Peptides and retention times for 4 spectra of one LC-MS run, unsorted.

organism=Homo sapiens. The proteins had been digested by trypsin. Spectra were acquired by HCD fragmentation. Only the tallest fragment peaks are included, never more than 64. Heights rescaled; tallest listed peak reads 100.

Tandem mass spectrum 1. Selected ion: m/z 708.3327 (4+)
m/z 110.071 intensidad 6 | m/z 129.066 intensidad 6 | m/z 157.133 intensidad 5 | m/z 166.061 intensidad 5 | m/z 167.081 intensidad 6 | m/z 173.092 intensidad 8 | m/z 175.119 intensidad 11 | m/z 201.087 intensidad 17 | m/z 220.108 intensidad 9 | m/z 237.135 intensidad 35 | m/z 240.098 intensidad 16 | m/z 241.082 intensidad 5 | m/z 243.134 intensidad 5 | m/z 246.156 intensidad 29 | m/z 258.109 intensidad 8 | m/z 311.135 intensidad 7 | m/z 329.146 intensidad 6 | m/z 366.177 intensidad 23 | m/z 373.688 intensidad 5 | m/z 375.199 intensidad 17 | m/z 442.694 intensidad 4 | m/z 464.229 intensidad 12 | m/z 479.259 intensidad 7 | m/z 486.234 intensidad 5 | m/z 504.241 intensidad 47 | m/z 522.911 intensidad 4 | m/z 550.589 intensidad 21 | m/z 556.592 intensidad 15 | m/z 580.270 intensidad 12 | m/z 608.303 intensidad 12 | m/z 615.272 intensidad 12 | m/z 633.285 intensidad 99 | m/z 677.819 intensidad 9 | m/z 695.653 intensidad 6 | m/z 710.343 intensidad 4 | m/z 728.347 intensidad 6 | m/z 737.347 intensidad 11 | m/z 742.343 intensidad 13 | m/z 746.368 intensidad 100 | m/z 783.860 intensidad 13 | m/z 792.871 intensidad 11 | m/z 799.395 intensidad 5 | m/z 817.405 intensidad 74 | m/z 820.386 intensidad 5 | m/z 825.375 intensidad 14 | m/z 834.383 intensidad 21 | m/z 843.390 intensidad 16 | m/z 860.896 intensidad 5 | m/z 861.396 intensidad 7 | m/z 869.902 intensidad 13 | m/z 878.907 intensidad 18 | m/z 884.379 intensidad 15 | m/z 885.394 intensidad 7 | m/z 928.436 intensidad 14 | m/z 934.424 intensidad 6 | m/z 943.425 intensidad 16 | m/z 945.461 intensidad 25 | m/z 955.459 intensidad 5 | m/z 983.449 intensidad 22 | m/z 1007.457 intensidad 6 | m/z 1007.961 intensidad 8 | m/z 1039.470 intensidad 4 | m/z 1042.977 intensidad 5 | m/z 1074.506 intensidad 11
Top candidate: VHELEEM(+15.99)VKDQETTAEQALEEEAR, probability 99%
Ions assigned: y(6) (746.368) | y(5) (633.285) | y(7) (817.405) | y(4) (504.241) | b(2) (237.135) | y(2) (246.156) | y(8) (945.461) | b(3) (366.177) | b(8) (983.449) | b(14)-H2O²⁺ (834.383) | b(15)²⁺ (878.907) | y(3) (375.199) | int AE (201.087) | b(16)²⁺ (943.425) | int QE-H2O (240.098) | b(14)²⁺ (843.390) | b(7) (884.379) | y(8)-NH3 (928.436) | b(12)²⁺ (742.343) | b(15)-H2O²⁺ (869.902) | b(13)-H2O²⁺ (783.860) | y(5)-H2O (615.272) | b(5) (608.303) | y(8)-H2O²⁺ (464.229) | b(6) (737.347) | y(1) (175.119) | y(9) (1074.506) | b(13)²⁺ (792.871) | b(11)²⁺ (677.819) | b(17)²⁺ iso1 (1007.961) | int TA (173.092) | int QE (258.109) | int AEQ-H2O (311.135) | b(4) (479.259) | b(16)-H2O²⁺ (934.424) | b(18)³⁺ (695.653) | int AEQ (329.146) | b(17)²⁺ (1007.457) | immonium H (110.071) | int EL (243.134) | b(18)²⁺ (1042.977) | y(6)²⁺ (373.688) | y(4)-H2O (486.234) | b(7)-CH4SO (820.386) | a(8) (955.459) | y(7)-H2O (799.395) | b(7)²⁺ (442.694)
Retention time: 44.0 min

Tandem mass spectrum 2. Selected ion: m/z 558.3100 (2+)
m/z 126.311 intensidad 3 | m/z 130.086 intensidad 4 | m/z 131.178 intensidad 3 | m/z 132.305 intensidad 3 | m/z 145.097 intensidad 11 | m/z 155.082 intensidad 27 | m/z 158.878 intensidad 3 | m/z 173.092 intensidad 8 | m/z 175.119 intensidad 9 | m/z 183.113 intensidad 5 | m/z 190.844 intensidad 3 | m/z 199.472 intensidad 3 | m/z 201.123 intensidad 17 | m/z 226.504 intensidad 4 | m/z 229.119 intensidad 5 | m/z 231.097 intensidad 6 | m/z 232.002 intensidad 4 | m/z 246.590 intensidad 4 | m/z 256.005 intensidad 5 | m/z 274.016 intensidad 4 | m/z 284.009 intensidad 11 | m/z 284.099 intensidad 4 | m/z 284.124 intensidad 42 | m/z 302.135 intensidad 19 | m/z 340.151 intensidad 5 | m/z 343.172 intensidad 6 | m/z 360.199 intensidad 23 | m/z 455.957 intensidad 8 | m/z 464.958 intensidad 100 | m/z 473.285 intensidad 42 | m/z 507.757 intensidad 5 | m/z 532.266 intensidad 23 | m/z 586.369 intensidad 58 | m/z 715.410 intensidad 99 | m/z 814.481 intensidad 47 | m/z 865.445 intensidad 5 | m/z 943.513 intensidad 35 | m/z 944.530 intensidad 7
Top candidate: ATEVELLNAR, probability 99%
Ions assigned: y(6) (715.410) | y(5) (586.369) | y(7) (814.481) | b(3)-H2O (284.124) | y(4) (473.285) | y(8) (943.513) | b(2)-H2O (155.082) | y(3) (360.199) | b(3) (302.135) | int EV-CO (201.123) | a(2) (145.097) | y(1) (175.119) | b(2) (173.092) | y(3)-NH3 (343.172) | int TE (231.097) | int EV (229.119)
Retention time: 62.0 min

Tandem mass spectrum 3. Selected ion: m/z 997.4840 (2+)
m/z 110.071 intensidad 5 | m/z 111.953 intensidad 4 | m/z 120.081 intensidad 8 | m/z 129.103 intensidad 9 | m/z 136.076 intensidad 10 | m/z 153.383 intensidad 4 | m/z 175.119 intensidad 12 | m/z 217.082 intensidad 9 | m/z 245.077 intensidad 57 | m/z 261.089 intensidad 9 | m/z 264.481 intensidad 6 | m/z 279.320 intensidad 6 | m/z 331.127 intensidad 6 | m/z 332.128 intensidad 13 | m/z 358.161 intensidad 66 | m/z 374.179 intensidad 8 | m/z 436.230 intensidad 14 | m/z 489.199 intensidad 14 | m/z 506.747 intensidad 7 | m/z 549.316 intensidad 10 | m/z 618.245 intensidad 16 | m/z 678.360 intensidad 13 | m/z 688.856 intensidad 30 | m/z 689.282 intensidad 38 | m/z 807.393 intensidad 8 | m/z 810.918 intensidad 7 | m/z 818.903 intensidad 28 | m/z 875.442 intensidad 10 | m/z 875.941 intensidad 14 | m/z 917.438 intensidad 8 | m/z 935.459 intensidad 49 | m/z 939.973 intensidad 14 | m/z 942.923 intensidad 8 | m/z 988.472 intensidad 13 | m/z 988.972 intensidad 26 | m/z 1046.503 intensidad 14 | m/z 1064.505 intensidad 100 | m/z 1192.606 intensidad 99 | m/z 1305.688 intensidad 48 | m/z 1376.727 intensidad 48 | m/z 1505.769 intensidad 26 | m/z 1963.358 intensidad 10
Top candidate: DELMEALKEQEEINFR, probability 99%
Ions assigned: y(8) (1064.505) | y(9) (1192.606) | b(3) (358.161) | b(2) (245.077) | y(7) (935.459) | y(11) (1376.727) | y(10) (1305.688) | b(6) (689.282) | y(11)²⁺ (688.856) | y(13)²⁺ (818.903) | p-NH3²⁺ (988.972) | y(12) (1505.769) | b(5) (618.245) | y(14)²⁺ iso1 (875.941) | y(15)²⁺ (939.973) | y(8)-H2O (1046.503) | b(4) (489.199) | y(3) (436.230) | y(5) (678.360) | p-H2O²⁺ (988.472) | int MEA (332.128) | y(1) (175.119) | y(14)²⁺ (875.442) | y(4) (549.316) | int ME (261.089) | a(2) (217.082) | immonium F (120.081) | y(7)-H2O (917.438) | y(6) (807.393)
Retention time: 51.3 min

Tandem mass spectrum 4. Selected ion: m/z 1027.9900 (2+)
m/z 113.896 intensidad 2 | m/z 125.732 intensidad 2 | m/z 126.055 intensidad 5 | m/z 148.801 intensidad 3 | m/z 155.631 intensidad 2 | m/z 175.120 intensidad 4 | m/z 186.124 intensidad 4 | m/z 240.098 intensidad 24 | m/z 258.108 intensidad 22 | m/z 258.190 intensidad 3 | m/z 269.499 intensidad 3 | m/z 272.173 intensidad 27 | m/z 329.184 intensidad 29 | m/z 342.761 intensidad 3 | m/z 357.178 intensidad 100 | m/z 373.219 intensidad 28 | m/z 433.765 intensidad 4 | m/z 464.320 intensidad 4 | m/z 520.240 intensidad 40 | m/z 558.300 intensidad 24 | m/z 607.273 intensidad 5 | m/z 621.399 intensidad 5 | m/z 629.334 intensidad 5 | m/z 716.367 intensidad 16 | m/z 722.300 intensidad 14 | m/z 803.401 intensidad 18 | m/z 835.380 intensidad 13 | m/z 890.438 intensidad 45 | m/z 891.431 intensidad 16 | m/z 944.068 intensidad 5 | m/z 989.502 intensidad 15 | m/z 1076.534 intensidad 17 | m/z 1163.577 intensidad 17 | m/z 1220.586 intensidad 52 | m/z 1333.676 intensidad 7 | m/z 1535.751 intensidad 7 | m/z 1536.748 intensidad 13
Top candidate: (+42.01)-TNVYSDLGSSVSSSAGQTPR, probability 99%
Ions assigned: b(3) (357.178) | y(13) (1220.586) | y(9) (890.438) | b(4) (520.240) | a(3) (329.184) | y(3) (373.219) | y(2) (272.173) | b(2)-H2O (240.098) | y(5) (558.300) | b(2) (258.108) | y(8) (803.401) | y(11) (1076.534) | y(12) (1163.577) | y(7) (716.367) | y(10) (989.502) | b(6) (722.300) | y(16) iso1 (1536.748) | b(7) (835.380) | y(16) (1535.751) | y(14) (1333.676) | y(6) (629.334) | b(5) (607.273) | y(1) (175.120)
Retention time: 41.7 min